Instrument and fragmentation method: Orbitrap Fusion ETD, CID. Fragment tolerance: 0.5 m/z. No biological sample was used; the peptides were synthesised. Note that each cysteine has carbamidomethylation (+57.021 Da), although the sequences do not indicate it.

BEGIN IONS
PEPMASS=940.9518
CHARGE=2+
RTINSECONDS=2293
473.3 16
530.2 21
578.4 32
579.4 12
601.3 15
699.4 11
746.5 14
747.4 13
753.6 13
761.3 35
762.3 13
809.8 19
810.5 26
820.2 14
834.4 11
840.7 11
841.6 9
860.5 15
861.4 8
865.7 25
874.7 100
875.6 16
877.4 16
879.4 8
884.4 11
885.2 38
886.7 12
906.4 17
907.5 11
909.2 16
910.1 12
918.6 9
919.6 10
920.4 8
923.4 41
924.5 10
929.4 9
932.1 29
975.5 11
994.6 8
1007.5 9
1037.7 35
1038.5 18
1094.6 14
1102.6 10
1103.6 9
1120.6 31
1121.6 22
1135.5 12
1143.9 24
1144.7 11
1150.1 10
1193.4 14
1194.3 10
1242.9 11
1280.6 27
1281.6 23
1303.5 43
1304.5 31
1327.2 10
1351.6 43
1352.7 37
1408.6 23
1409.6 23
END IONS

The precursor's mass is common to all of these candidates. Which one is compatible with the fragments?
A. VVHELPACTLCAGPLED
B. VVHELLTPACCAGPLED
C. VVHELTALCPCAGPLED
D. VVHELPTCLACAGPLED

A - VVHELPACTLCAGPLED.

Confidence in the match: high, 99%
Annotation:
874.7,b16++
1303.5,y12
1351.6,b12
1352.7,b12 M+1
761.3,y7
578.4,b5
1304.5,y12 M+1
1120.6,b10
932.1,precursor-H2O++
1280.6,b11
1281.6,b11 M+1
1409.6,b13 M+1
1408.6,b13
1121.6,b10 M+1
530.2,y5
906.4,b8
473.3,y4
601.3,y6
746.5,b7
762.3,y7 M+1
579.4,b5 M+1
1135.5,y10
907.5,b8 M+1
975.5,y9
1102.6,b10-H2O
1007.5,b9